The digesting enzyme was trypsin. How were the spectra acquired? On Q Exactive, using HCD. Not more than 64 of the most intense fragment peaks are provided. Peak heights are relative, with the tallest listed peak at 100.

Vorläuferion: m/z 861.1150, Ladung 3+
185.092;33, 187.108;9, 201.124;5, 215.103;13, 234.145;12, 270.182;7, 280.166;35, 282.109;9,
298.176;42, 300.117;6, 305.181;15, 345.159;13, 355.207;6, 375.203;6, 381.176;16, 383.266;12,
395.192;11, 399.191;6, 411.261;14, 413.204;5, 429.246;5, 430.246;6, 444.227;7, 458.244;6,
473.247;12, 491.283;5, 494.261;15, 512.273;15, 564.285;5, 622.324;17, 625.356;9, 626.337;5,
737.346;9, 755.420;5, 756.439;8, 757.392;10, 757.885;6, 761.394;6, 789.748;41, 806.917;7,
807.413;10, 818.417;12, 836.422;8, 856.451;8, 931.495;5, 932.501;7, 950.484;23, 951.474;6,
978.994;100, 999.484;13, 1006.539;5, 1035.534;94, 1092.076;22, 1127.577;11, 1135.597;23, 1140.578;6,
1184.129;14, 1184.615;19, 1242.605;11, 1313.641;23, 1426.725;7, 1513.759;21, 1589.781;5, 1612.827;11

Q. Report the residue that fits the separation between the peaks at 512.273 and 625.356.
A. Measured gap 113.083 versus residue mass 113.084: a match to leucine or isoleucine (L/I).

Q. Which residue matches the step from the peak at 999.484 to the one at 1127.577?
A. A difference of 128.093 is observed; it matches lysine (K), residue mass 128.095.

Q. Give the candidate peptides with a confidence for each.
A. VDPSIIGGMVVSIADKYVDMSVASK, probability 99%

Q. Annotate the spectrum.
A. 185.092 [int(PS)], 187.108 [a2], 201.124 [int(SI)], 215.103 [b2], 234.145 [y2], 280.166 [int(PSI-H2O)], 282.109 [int(DPS-H2O)], 298.176 [int(PSI)], 300.117 [int(DPS)], 305.181 [y3], 345.159 [int(GGMV)], 381.176 [b4-H2O], 399.191 [b4], 411.261 [int(PSII)], 413.204 [int(DPSI)], 491.283 [y5], 494.261 [b5-H2O], 512.273 [b5], 622.324 [y6], 625.356 [b6], 737.346 [y7], 789.748 [y23^3+], 806.917 [y15^2+], 807.413 [y15^2+ 13C], 836.422 [y8], 856.451 [y16^2+], 950.484 [y18^2+], 978.994 [y19^2+], 999.484 [y9], 1035.534 [y20^2+], 1092.076 [y21^2+], 1127.577 [y10], 1135.597 [y22^2+], 1184.129 [y23^2+], 1242.605 [y11], 1313.641 [y12], 1426.725 [y13], 1513.759 [y14], 1612.827 [y15]